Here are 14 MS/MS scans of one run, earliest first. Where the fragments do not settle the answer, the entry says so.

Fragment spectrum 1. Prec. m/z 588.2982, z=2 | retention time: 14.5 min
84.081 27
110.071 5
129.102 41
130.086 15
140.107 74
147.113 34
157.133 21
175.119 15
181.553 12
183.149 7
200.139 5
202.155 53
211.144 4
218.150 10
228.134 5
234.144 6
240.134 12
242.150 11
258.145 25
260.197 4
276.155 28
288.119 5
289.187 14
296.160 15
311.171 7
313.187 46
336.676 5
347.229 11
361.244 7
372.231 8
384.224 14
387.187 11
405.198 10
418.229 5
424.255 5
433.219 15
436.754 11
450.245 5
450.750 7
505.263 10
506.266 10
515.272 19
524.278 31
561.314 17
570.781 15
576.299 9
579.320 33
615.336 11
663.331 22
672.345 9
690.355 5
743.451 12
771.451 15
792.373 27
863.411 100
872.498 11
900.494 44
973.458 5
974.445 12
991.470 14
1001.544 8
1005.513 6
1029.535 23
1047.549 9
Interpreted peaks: 147.113 (y1 +K) | 218.150 (y2 +A) | 289.187 (y3 +A) | 418.229 (y4 +E) | 505.263 (y5 +S) | 576.299 (y6 +A) | 663.331 (y7 +S) | 792.373 (y8 +E) | 863.411 (y9 +A) | 991.470 (y10 +Q) | 313.187 (b2 +K[+56.0262]Q) | 384.224 (b3 +A) | 129.102 (y1-H2O) | 130.086 (y1-NH3) | 200.139 (y2-H2O) | 973.458 (y10-H2O) | 974.445 (y10-NH3) | 296.160 (b2-NH3) | 157.133 (a1) | 288.119 (AES internal) | 84.081 (immonium K-NH3)
Candidate: K[+56.0262]QAESASEAAK (high, 90%)
Theoretical neutral mass: 1174.5830 Da | Bonds covered: 10 of 10

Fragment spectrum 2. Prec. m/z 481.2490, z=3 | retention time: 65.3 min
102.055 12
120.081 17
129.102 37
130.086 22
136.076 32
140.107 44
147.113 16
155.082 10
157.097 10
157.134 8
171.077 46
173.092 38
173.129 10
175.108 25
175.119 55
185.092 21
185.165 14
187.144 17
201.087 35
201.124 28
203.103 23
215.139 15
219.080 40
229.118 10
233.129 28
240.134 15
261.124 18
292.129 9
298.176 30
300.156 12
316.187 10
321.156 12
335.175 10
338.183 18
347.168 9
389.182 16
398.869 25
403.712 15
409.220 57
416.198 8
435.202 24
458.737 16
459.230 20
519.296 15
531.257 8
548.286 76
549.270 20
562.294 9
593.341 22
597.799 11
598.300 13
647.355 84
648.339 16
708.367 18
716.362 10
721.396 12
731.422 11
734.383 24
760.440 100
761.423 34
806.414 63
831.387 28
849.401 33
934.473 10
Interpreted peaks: 175.119 (y1 +R) | 338.183 (y2 +Y) | 409.220 (y3 +A) | 593.341 (y5 +IA) | 708.367 (y6 +D) | 849.401 (b6) | 321.156 (y2-NH3) | 648.339 (y10-NH3++) | 240.134 (b2-H2O) | 716.362 (b5-H2O) | 831.387 (b6-H2O) | 416.198 (b6-H2O++) | 102.055 (a1) | 300.156 (DIA internal) | 136.076 (immonium Y)
Candidate: EKYEK[+56.0262]DIAAYR (high, 85%)
Theoretical neutral mass: 1440.7249 Da | Bonds covered: 5 of 10

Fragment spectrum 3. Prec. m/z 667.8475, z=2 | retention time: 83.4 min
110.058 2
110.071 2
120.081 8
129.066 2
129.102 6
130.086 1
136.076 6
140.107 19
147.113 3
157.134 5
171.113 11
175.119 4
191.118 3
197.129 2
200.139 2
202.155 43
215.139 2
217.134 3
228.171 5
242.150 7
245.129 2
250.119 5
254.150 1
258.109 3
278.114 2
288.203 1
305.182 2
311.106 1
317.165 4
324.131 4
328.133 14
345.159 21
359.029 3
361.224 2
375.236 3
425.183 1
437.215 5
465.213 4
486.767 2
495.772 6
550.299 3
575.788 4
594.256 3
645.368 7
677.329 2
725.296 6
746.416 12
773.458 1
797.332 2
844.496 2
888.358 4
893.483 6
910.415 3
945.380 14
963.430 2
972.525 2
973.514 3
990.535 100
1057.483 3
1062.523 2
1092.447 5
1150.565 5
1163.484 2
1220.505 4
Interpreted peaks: 175.119 (y1 +R) | 288.203 (y2 +I) | 375.236 (y3 +S) | 645.368 (y6 +GNV) | 746.416 (y7 +T) | 893.483 (y8 +F) | 990.535 (y9 +P) | 495.772 (y9++) | 1150.565 (y10 +C[+57.0215]) | 575.788 (y10++) | 345.159 (b2 +K[+56.0262]C[+57.0215]) | 972.525 (y9-H2O) | 973.514 (y9-NH3) | 486.767 (y9-H2O++) | 328.133 (b2-NH3) | 425.183 (b3-NH3) | 157.134 (a1) | 317.165 (a2) | 217.134 (PF-CO internal) | 245.129 (PF internal) | 120.081 (immonium F)
Candidate: K[+56.0262]C[+57.0215]PFTGNVSIR (high, 90%)
Theoretical neutral mass: 1333.6813 Da | Bonds covered: 8 of 10

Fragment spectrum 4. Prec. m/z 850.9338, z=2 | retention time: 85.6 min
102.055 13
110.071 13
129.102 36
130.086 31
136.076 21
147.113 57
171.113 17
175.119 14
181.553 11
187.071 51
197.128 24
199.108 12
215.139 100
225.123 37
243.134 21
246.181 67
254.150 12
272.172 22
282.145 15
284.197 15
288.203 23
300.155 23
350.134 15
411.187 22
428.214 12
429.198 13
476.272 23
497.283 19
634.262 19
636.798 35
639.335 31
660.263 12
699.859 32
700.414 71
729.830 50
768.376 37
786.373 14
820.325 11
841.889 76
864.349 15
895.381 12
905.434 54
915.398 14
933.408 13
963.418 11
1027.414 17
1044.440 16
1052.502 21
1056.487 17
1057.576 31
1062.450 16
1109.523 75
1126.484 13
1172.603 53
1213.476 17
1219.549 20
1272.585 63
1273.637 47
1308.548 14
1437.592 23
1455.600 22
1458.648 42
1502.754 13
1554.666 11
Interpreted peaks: 175.119 (y1 +R) | 272.172 (y2 +P) | 700.414 (y5 +PFK[+56.0262]) | 1057.576 (y9) | 1172.603 (y10 +N[+0.9840]) | 1502.754 (y13 +TQT) | 199.108 (b2 +TP) | 300.155 (b3 +T) | 428.214 (b4 +Q) | 282.145 (b3-H2O) | 411.187 (b4-NH3) | 171.113 (a2)
Candidate: TPTQTN[+0.9840]GSNVPFK[+56.0262]PR (low, 40%)

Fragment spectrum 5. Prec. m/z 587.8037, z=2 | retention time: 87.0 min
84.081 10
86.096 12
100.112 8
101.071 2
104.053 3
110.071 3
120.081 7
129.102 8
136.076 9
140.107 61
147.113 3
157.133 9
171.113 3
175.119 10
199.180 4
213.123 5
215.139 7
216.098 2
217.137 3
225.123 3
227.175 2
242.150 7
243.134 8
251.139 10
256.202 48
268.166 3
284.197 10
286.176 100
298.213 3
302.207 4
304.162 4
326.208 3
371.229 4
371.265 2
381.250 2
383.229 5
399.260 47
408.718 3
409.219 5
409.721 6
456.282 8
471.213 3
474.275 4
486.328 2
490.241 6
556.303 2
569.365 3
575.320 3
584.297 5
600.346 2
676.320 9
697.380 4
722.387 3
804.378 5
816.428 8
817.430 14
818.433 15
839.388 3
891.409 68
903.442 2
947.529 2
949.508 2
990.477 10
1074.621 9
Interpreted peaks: 175.119 (y1 +R) | 304.162 (y2 +E) | 490.241 (y3 +W) | 676.320 (y4 +W) | 804.378 (y5 +Q) | 891.409 (y6 +S) | 990.477 (y7 +V) | 284.197 (b2 +K[+56.0262]V) | 371.229 (b3 +S) | 157.133 (a1) | 256.202 (a2) | 101.071 (immonium Q)
Candidate: K[+56.0262]VSQWWER (high, 90%)
Theoretical neutral mass: 1173.5931 Da | Bonds covered: 7 of 7

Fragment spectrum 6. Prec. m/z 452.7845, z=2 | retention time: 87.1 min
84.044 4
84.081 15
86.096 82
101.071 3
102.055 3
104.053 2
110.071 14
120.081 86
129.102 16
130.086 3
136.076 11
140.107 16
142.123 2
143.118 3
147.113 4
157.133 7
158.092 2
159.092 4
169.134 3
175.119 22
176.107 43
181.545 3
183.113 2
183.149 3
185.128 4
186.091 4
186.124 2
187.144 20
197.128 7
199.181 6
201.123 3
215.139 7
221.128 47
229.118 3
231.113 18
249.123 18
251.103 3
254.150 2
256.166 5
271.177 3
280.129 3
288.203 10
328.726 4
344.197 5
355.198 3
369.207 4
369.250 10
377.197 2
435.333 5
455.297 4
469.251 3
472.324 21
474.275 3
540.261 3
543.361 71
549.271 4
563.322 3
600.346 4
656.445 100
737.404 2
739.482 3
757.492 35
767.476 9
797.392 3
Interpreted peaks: 175.119 (y1 +R) | 288.203 (y2 +I) | 472.324 (y3 +K[+56.0262]) | 543.361 (y4 +A) | 656.445 (y5 +L) | 328.726 (y5++) | 757.492 (y6 +T) | 249.123 (b2 +FT) | 158.092 (y1-NH3) | 271.177 (y2-NH3) | 455.297 (y3-NH3) | 739.482 (y6-H2O) | 231.113 (b2-H2O) | 344.197 (b3-H2O) | 221.128 (a2) | 157.133 (LA-CO internal) | 185.128 (LA internal) | 187.144 (TL-CO internal) | 197.128 (TL-H2O internal) | 215.139 (TL internal) | 256.166 (AK[+56.0262] internal) | 369.250 (LAK[+56.0262] internal) | 86.096 (immonium L/I) | 120.081 (immonium F)
Candidate: FTLAK[+56.0262]IR (high, 90%)
Theoretical neutral mass: 903.5542 Da | Bonds covered: 6 of 6

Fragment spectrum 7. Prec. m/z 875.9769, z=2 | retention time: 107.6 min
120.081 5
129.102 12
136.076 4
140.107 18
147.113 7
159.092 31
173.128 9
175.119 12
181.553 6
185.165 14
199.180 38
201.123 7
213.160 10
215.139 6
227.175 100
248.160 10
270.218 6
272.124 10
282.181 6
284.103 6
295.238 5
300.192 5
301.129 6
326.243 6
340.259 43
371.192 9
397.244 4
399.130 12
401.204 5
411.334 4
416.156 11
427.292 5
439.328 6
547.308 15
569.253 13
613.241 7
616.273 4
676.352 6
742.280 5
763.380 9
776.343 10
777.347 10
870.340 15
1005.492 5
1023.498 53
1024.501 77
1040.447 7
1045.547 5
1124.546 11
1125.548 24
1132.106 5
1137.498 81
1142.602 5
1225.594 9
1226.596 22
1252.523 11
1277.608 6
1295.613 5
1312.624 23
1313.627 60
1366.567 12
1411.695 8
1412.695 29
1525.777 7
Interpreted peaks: 147.113 (y1 +K) | 248.160 (y2 +T) | 547.308 (y4 +K[+56.0262]D) | 676.352 (y5 +E) | 763.380 (y6 +S) | 1023.498 (y8 +PY) | 1124.546 (y9 +T) | 1225.594 (y10 +T) | 1312.624 (y11 +S) | 1411.695 (y12 +V) | 227.175 (b2 +LL) | 340.259 (b3 +I) | 439.328 (b4 +V) | 129.102 (y1-H2O) | 1005.492 (y8-H2O) | 199.180 (a2) | 411.334 (a4) | 282.181 (IVS-H2O internal) | 300.192 (IVS internal) | 326.243 (LIV internal) | 401.204 (SEK[+56.0262] internal) | 776.343 (PYSEK[+56.0262]D internal) | 136.076 (immonium Y)
Candidate: LLIVSTTPYSEK[+56.0262]DTK (high, 90%)
Theoretical neutral mass: 1749.9400 Da | Bonds covered: 11 of 14

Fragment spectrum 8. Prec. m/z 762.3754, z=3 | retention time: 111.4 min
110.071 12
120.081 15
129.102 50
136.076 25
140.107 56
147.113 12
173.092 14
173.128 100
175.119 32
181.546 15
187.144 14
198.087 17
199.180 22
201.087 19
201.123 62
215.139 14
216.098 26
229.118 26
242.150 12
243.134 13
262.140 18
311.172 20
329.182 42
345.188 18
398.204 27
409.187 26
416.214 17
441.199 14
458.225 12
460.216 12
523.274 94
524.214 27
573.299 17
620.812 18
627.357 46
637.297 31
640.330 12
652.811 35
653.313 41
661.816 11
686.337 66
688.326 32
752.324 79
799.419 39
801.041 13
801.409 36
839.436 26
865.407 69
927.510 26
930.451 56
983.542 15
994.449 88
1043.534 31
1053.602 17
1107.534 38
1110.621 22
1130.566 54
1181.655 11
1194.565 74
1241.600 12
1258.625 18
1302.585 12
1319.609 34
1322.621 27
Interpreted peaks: 175.119 (y1 +R) | 523.274 (y5) | 262.140 (y5++) | 686.337 (y6 +Y) | 799.419 (y7 +I) | 983.542 (y8 +K[+56.0262]) | 1302.585 (b11) | 930.451 (b15++) | 110.071 (immonium H) | 120.081 (immonium F) | 136.076 (immonium Y)
Candidate: MKVELC[+57.0215]SFSGYK[+56.0262]IYPGHGR (low, 40%)

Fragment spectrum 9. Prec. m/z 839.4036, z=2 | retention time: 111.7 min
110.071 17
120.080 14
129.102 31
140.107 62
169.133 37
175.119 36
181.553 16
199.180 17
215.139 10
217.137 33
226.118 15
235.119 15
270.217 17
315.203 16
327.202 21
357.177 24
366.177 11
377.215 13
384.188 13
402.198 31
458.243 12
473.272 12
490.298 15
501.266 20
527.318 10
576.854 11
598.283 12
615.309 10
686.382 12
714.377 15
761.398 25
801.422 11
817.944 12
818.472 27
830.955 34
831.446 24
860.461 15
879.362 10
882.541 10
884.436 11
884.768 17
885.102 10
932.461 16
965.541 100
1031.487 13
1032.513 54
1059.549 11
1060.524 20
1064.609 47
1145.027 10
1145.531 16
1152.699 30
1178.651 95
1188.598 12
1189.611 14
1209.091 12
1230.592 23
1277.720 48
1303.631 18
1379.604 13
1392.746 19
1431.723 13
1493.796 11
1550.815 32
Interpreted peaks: -
Candidate: unknown

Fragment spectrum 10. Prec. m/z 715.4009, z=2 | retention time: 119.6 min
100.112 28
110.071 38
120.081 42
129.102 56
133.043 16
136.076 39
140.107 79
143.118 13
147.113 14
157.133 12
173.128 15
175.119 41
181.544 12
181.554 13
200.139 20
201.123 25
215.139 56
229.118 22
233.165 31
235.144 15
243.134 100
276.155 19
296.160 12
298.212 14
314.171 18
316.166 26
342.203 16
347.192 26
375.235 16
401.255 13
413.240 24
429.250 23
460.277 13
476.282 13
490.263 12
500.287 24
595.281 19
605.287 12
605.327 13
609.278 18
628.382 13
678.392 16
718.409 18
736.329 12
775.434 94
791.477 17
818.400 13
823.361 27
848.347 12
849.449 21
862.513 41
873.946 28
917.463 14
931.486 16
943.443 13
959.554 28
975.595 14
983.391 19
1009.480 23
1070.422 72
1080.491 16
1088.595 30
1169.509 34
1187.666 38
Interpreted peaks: 276.155 (y2 +KE) | 347.192 (y3 +A) | 460.277 (y4 +I) | 775.434 (y7 +PFA) | 959.554 (y8 +K[+56.0262]) | 1088.595 (y9 +E) | 1187.666 (y10 +V) | 243.134 (b2 +IE) | 342.203 (b3 +V) | 215.139 (a2) | 316.166 (PFA internal) | 413.240 (VEK[+56.0262] internal) | 429.250 (K[+56.0262]PF internal) | 500.287 (K[+56.0262]PFA internal) | 628.382 (PFAIAK internal) | 120.081 (immonium F)
Candidate: IEVEK[+56.0262]PFAIAKE (high, 90%)
Theoretical neutral mass: 1428.7864 Da | Bonds covered: 7 of 11

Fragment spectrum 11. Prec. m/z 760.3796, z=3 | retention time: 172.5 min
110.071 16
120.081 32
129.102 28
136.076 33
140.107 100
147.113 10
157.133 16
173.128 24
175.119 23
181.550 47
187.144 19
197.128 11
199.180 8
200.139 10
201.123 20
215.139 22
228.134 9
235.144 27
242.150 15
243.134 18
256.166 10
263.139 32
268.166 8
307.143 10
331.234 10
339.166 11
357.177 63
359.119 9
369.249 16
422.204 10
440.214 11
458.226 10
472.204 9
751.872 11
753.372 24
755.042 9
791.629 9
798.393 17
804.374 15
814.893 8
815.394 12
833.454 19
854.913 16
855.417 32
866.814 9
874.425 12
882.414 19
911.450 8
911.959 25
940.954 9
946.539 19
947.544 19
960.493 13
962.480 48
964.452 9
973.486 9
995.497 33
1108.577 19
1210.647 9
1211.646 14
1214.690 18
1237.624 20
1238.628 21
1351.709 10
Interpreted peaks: 175.119 (y1 +R) | 753.372 (y6) | 882.414 (y7 +E) | 995.497 (y8 +I) | 1108.577 (y9 +I) | 1237.624 (y10 +E) | 854.913 (y14++) | 911.450 (y15++ +L) | 357.177 (b3 +DGK[+56.0262]) | 458.226 (b4 +T) | 339.166 (b3-H2O) | 440.214 (b4-H2O) | 359.119 (NDE internal) | 472.204 (LNDE internal) | 120.081 (immonium F) | 855.417 (y14++ iso1) | 1238.628 (y10 iso1)
Candidate: DGK[+56.0262]TLNDELEIIEGMKFDR (high, 90%)
Theoretical neutral mass: 2278.1151 Da | Bonds covered: 9 of 18

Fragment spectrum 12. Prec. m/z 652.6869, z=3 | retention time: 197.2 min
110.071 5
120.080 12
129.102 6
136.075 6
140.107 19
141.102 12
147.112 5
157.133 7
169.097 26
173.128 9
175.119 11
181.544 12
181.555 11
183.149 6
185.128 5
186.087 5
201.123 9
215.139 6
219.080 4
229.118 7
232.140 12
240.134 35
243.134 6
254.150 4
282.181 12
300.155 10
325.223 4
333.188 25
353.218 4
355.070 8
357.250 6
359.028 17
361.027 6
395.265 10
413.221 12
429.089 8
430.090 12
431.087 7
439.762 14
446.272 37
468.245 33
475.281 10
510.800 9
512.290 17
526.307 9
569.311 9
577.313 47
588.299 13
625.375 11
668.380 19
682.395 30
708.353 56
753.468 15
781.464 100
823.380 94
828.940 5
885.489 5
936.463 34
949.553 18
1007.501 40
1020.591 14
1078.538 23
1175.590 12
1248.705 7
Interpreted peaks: 175.119 (y1 +R) | 232.140 (y2 +G) | 333.188 (y3 +T) | 446.272 (y4 +L) | 577.313 (y5 +M) | 708.353 (y6 +M) | 823.380 (y7 +D) | 936.463 (y8 +L) | 1007.501 (y9 +A) | 1078.538 (y10 +A) | 1175.590 (y11 +P) | 588.299 (y11++) | 395.265 (b3 +LPK[+56.0262]) | 526.307 (b4 +M) | 625.375 (b5 +V) | 682.395 (b6 +G) | 781.464 (b7 +V) | 439.762 (b8++ +P) | 949.553 (b9 +A) | 475.281 (b9++) | 1020.591 (b10 +A) | 510.800 (b10++) | 1248.705 (b12 +LD) | 183.149 (a2) | 753.468 (a7) | 141.102 (PA-CO internal) | 157.133 (AL-CO internal) | 169.097 (PA internal) | 185.128 (AL internal) | 201.123 (LD-CO internal) | 215.139 (LT internal) | 229.118 (LD internal) | 240.134 (PAA internal) | 254.150 (GVP internal) | 282.181 (PK[+56.0262] internal) | 300.155 (ALD internal) | 353.218 (VGVP internal) | 413.221 (PK[+56.0262]M internal) | 468.245 (PAALD internal) | 512.290 (PK[+56.0262]MV internal) | 569.311 (PK[+56.0262]MVG internal) | 668.380 (PK[+56.0262]MVGV internal)
Candidate: LPK[+56.0262]MVGVPAALDMMLTGR (very low, 30%)

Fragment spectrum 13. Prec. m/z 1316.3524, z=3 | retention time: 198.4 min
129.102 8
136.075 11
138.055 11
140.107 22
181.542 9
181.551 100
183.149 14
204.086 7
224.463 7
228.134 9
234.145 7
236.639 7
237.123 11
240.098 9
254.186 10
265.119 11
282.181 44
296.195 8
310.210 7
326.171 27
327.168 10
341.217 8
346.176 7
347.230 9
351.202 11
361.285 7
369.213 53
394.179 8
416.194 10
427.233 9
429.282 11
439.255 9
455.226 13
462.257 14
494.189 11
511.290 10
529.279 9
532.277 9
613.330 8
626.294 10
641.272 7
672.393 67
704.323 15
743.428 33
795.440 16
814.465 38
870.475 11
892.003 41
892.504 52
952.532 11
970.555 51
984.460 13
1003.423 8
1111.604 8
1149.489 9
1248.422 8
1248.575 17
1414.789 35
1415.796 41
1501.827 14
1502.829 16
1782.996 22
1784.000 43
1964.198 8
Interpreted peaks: 234.145 (y2 +SK) | 347.230 (y3 +L) | 462.257 (y4 +D) | 672.393 (y6 +PL) | 743.428 (y7 +A) | 814.465 (y8 +A) | 970.555 (y10 +GV) | 1414.789 (y14) | 1501.827 (y15 +S) | 1782.996 (y17 +PK[+56.0262]) | 892.003 (y17++) | 1111.604 (y22++) | 265.119 (b2 +YT) | 1149.489 (b10) | 1248.575 (b11 +V) | 129.102 (y1-H2O) | 1003.423 (b9-H2O) | 237.123 (a2) | 228.134 (GVA internal) | 282.181 (APL internal) | 326.171 (DPI internal) | 327.168 (PTQ internal) | 341.217 (QVL internal) | 346.176 (PFT internal) | 351.202 (PK[+56.0262]S-H2O internal) | 369.213 (PK[+56.0262]S internal) | 439.255 (PLDL internal) | 455.226 (PTQQ internal) | 613.330 (PK[+56.0262]SPF internal) | 136.075 (immonium Y) | 892.504 (y17++ iso1) | 1415.796 (y14 iso1) | 1502.829 (y15 iso1) | 1784.000 (y17 iso1)
Candidate: YTPTQQGNMQVLVTYGGDPIPK[+56.0262]SPFTVGVAAPLDLSK as its M+1 isotope (low, 40%)

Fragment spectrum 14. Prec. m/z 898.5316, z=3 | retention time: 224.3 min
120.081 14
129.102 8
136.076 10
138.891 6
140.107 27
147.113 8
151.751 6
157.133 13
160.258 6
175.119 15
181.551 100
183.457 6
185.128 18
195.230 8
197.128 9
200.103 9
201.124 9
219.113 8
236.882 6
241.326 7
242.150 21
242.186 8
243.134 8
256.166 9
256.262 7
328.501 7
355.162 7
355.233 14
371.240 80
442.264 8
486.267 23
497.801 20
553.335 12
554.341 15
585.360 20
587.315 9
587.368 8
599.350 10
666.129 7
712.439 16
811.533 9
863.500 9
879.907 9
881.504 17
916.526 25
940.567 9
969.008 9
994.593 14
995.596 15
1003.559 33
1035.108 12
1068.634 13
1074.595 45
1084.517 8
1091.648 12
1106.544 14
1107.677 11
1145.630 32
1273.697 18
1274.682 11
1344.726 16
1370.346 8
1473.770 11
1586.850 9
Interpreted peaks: 147.113 (y1 +K) | 585.360 (y5) | 811.533 (y7 +IL) | 940.567 (y8 +E) | 1068.634 (y9 +Q) | 256.166 (b2 +K[+56.0262]A) | 185.128 (b3++ +L) | 129.102 (y1-H2O) | 242.186 (y2-H2O) | 157.133 (a1)
Candidate: K[+56.0262]ALVDILSEVSKATLQEILPEVLK as its M+1 isotope (low, 40%)

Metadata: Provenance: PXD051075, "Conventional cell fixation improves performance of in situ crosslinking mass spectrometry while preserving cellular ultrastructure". Species in the dataset: Escherichia coli and Homo sapiens. The sample: strain: A549; material: cells; treatment: 4% formaldehyde fixation; dose: 1 mM labeling reagent; time: 30 min labeling; medium: Ham's F-12K with 10% FBS. Digestion enzyme: trypsin. The mass spectrometer used was Orbitrap Eclipse, with HCD as the fragmentation method.